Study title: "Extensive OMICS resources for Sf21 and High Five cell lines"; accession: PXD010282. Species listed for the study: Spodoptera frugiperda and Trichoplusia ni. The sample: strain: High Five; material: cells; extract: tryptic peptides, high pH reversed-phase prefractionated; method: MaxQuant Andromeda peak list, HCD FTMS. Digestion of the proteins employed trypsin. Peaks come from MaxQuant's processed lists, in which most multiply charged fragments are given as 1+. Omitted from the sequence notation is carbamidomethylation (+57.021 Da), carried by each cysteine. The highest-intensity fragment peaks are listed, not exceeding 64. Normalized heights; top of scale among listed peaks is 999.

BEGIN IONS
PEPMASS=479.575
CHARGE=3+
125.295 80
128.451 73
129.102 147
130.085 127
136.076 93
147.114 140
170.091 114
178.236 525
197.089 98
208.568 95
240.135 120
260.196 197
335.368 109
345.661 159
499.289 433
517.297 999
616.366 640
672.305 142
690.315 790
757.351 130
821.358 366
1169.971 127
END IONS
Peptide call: KM[Oxidation]GLEDMVEQLK, probability 90%
PTMs: oxidation on M2 | Elemental formula: C60H105N15O21S2 | Calculated monoisotopic mass: 1435.7051 Da | Explained intensity: 73% | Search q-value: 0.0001 | From protein: Dynactin subunit 1 (LOC113492373, A0A7E5VBP3) | Protein positions: 448-459 | Species: Trichoplusia ni | Measured neutral mass: 1435.703 Da
Peak annotations: y1-H2O at 129.10; y1-NH3 at 130.09; y1 at 147.11; y2 at 260.20; b6++ at 345.66; y4-H2O at 499.29; y4 at 517.30; y5 at 616.37; b6-H2O at 672.31; b6 at 690.32; b7 at 821.36